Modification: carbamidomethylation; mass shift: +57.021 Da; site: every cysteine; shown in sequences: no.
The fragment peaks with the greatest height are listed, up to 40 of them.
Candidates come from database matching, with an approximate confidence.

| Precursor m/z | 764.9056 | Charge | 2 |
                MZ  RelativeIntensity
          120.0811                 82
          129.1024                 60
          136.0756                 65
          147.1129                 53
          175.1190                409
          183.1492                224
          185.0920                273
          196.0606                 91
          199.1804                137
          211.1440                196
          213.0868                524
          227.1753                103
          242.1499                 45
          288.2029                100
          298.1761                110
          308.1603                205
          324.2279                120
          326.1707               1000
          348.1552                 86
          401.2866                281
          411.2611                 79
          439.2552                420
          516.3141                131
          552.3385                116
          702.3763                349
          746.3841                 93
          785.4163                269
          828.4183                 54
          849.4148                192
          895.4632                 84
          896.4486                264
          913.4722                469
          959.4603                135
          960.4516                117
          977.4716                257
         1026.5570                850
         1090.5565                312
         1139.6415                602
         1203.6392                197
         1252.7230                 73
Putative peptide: DPILLQM(+15.99)GEDILR
Chance of being right: 0.99
Formula: C66H113N17O22S
Backbone bonds with an ion: 10 of 12
Peak identities: 175.1190 = y1 | 288.2029 = y2 | 401.2866 = y3 | 516.3141 = y4 | 702.3763 = y6 | 849.4148 = y7 | 977.4716 = y8 | 1090.5565 = y9 | 1203.6392 = y10 | 213.0868 = b2 | 326.1707 = b3 | 439.2552 = b4 | 552.3385 = b5 | 785.4163 = y7-CH4SO | 913.4722 = y8-CH4SO | 959.4603 = y8-H2O | 960.4516 = y8-NH3 | 1026.5570 = y9-CH4SO | 1139.6415 = y10-CH4SO | 1252.7230 = y11-CH4SO | 308.1603 = b3-H2O | 185.0920 = a2 | 298.1761 = a3 | 411.2611 = a4 | 183.1492 = internal-PI-CO | 199.1804 = internal-IL-CO | 211.1440 = internal-PI | 227.1753 = internal-IL | 242.1499 = internal-LQ | 324.2279 = internal-PIL

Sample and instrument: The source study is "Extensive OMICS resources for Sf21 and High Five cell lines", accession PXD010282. Organisms in this study: Spodoptera frugiperda and Trichoplusia ni. Sample conditions: strain: Sf21; material: cells; extract: tryptic peptides, high pH reversed-phase prefractionated; method: MaxQuant Andromeda peak list, HCD FTMS. Proteins were cut into peptides with trypsin. Note that fragments of known charge are reported as if singly charged.